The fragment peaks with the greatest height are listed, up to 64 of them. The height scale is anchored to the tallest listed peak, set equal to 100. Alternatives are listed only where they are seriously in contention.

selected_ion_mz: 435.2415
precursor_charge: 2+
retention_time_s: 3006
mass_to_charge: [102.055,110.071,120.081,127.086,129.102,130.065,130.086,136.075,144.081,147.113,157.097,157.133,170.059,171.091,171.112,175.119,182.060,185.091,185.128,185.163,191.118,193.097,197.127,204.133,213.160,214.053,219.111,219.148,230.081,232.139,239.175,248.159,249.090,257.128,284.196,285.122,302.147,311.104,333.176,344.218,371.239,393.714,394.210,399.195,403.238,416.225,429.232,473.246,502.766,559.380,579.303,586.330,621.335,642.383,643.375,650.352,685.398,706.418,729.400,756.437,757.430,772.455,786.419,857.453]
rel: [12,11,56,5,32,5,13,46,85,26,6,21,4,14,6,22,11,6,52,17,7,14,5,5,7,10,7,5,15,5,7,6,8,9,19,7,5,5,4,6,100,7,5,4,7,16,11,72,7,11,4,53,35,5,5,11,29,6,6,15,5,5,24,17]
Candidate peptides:
- YM[Oxidation]LVVTK, probability 0.90
Calculated mass: 868.4728 Da | Cleavages seen: 4 of 6 | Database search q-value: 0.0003 | From protein: UDP-glucose 6-dehydrogenase (DWX27_05155, A0AAQ0RSR9) | Location: 113-119 | Taxon: Bacteroides intestinalis
Fragment ions:
| m/z | ion |
|---|---|
| 129.10 | y1-H2O |
| 130.09 | y1-NH3 |
| 136.08 | imm Y |
| 147.11 | y1 |
| 248.16 | y2 |
| 311.10 | b2 |
| 559.38 | y5 |
| 706.42 | y6 |

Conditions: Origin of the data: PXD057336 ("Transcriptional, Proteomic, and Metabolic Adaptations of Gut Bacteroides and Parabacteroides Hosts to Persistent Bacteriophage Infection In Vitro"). Enzymatic digestion was performed using trypsin. The spectra come from Orbitrap Exploris 480, and fragmentation was by HCD.